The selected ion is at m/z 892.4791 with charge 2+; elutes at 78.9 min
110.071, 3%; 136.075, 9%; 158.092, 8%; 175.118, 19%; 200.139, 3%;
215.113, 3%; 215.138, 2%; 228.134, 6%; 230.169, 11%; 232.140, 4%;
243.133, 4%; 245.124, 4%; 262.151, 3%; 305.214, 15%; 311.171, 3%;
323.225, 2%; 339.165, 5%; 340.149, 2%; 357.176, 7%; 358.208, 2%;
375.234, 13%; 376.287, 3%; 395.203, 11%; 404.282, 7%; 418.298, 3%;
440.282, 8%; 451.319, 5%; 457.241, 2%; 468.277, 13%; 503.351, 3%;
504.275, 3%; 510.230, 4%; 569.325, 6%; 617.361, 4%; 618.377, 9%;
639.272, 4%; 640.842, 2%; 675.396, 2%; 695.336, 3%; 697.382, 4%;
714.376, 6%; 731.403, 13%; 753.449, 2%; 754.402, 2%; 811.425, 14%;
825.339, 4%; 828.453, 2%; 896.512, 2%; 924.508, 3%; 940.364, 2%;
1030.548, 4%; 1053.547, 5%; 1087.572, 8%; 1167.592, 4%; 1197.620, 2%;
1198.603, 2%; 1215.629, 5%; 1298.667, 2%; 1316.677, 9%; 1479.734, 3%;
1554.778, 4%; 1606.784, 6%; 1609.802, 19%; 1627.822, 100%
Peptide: [TMTpro]-YTQGGLENLELSR - high, 99%
Modifications: a TMTpro tag on the N-terminus; Precursor mass error: -0.0 ppm; Intensity explained: 47%; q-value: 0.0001; Measured neutral mass: 1782.944 Da; Order taken from the database: none
Peak labels: {"136.075": "imm Y", "158.092": "y1-NH3", "175.118": "y1", "228.134": "int. GGL", "245.124": "y2-NH3", "262.151": "y2", "305.214": "whole tag", "339.165": "int. LEN-H2O", "357.176": "int. LEN", "358.208": "y3-NH3", "375.234": "y3", "440.282": "a1", "468.277": "b1", "504.275": "y4", "569.325": "b2", "617.361": "y5", "697.382": "b3", "714.376": "y6-NH3", "731.403": "y6", "754.402": "b4", "811.425": "b5", "896.512": "a6", "924.508": "b6", "1030.548": "y9", "1053.547": "b7", "1087.572": "y10", "1167.592": "b8", "1197.620": "y11-H2O", "1198.603": "y11-NH3", "1215.629": "y11", "1298.667": "y12-H2O", "1316.677": "y12"}

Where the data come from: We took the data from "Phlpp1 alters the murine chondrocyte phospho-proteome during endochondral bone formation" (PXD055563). The material is from Mus musculus. Conditions of this sample: material: chondrocytes; extract: total protein (unenriched); fraction: 10. The protein sample was treated with trypsin for digestion. Acquisition was done on Orbitrap Fusion Lumos.